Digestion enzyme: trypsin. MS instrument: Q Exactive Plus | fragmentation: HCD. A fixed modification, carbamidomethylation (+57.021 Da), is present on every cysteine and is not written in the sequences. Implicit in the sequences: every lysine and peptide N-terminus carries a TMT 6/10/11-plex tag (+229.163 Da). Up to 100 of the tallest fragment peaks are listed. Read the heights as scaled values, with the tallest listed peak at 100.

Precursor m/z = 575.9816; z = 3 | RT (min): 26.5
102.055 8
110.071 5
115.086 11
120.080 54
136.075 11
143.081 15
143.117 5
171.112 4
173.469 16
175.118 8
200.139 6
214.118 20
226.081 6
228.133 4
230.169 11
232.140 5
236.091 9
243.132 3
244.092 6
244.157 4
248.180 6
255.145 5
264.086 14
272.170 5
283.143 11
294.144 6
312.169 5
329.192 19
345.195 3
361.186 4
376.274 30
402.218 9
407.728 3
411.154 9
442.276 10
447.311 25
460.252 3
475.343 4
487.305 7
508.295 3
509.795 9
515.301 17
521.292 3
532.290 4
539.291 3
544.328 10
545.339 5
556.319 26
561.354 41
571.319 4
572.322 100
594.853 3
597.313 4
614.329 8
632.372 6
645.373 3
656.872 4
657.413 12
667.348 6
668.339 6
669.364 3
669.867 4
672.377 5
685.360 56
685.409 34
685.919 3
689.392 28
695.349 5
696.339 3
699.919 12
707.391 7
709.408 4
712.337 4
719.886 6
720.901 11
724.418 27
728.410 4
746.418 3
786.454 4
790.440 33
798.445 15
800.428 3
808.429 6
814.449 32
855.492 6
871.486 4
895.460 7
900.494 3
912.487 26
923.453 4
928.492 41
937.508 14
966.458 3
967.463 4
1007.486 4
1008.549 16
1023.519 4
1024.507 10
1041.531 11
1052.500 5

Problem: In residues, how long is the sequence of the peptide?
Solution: A total of 14 residues.

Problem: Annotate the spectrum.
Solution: y1 at 175.118, y2 at 272.170, y3 at 329.192, y4 at 442.276, y5 at 556.319, y6 at 685.360, y7 at 798.445, y8 at 912.487, y9 at 1041.531, b1 at 345.195, b2 at 402.218, b3 at 515.301, b4 at 572.322, b5 at 685.409, b6 at 814.449, b7 at 928.492, y2-NH3 at 255.145, y3-NH3 at 312.169, y5-NH3 at 539.291, y6-H2O at 667.348, y6-NH3 at 668.339, y8-NH3 at 895.460, y9-H2O at 1023.519, y9-NH3 at 1024.507, y11-H2O 2+ at 597.313, a3 at 487.305, a4 at 544.328, a5 at 657.413, a6 at 786.454, a7 at 900.494, int GI-CO at 143.117, int GI at 171.112, int NI-CO at 200.139, int EN-H2O at 226.081, int NI at 228.133, int IE at 243.132, int EN at 244.092, immonium E at 102.055, cleaved tag at 230.169

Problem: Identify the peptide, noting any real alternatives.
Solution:
1) DGIGIENIENLGPR (99%)

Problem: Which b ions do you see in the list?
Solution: b1, b2, b3, b4, b5, b6 and b7.

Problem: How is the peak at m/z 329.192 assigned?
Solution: Peak m/z 329.192 -> y3: the last 3 residues (GPR), charge 1+.